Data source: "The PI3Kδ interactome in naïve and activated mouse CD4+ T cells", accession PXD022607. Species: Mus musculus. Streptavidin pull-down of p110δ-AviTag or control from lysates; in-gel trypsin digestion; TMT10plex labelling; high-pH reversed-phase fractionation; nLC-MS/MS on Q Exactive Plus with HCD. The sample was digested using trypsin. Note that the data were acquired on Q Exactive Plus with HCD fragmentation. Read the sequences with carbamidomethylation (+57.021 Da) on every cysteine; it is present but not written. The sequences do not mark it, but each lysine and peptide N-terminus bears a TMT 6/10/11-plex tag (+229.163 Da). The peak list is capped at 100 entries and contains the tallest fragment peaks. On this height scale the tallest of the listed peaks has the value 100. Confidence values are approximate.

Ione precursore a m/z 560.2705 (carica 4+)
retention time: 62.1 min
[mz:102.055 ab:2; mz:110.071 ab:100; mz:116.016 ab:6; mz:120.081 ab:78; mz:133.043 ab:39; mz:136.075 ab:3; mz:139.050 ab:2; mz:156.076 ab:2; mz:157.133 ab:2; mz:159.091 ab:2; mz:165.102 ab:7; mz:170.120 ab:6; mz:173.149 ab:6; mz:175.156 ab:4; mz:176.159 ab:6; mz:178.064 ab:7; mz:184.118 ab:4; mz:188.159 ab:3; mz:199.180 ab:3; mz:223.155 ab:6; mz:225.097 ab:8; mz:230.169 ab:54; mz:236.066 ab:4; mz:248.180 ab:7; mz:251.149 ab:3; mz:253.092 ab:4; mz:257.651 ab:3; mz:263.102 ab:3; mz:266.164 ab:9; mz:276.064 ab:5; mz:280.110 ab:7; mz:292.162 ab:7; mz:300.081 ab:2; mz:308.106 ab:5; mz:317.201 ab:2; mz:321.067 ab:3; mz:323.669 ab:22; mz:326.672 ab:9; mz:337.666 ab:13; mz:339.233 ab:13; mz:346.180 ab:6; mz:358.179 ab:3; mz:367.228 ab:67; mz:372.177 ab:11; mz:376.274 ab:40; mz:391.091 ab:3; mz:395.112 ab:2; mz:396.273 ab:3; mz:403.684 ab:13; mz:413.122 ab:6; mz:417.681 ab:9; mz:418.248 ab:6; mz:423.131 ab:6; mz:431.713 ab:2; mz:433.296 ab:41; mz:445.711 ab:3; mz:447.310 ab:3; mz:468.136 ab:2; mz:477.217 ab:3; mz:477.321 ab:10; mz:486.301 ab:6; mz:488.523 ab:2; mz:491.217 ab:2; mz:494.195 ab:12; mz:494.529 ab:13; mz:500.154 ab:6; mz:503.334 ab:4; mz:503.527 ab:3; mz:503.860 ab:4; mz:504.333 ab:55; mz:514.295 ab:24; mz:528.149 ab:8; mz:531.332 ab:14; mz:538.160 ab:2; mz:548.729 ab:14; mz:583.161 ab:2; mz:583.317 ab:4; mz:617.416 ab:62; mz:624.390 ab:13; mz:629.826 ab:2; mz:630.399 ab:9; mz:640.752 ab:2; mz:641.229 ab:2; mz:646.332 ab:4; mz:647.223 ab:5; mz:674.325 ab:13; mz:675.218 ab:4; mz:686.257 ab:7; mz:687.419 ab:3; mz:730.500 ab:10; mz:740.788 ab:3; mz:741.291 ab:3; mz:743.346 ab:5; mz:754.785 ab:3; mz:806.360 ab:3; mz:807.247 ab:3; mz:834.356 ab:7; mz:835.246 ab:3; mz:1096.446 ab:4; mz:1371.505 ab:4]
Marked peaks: imm H (110.071) | imm F (120.081) | imm C(cam) (133.043) | b1^2+ (184.118) | int HI-CO (223.155) | int DH-CO (225.097) | intact tag (230.169) | int HI (251.149) | int DH (253.092) | b2^2+ (257.651) | int FD (263.102) | int DC (276.064) | int FC-CO (280.110) | int FC (308.106) | int CC (321.067) | b3^2+ (337.666) | a1 (339.233) | b1 (367.228) | y1 (376.274) | int DCD (391.091) | int CDH (413.122) | b4^2+ (417.681) | int CFD (423.131) | y2 (433.296) | int FCC (468.136) | a2 (486.301) | b5^2+ (491.217) | b9^3+ (503.527) | b9^3+ iso1 (503.860) | y3 (504.333) | b2 (514.295) | int DCDH (528.149) | int FDCD (538.160) | b6^2+ (548.729) | int CCFD (583.161) | y4 (617.416) | a3 (646.332) | b3 (674.325) | b8^2+ (686.257) | y5 (730.500) | b9^2+ (754.785) | a4 (806.360) | b4 (834.356) | b6 (1096.446) | b8 (1371.505)
Peptide candidates:
1. HFCCFDCDHILAGK (confidence 99%)
Mods: only the fixed ones
Precursor error: -2.5 ppm
Bond coverage: 12 of 13
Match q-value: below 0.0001
Protein: Testin (Tes, P47226)
Protein's organism: Mus musculus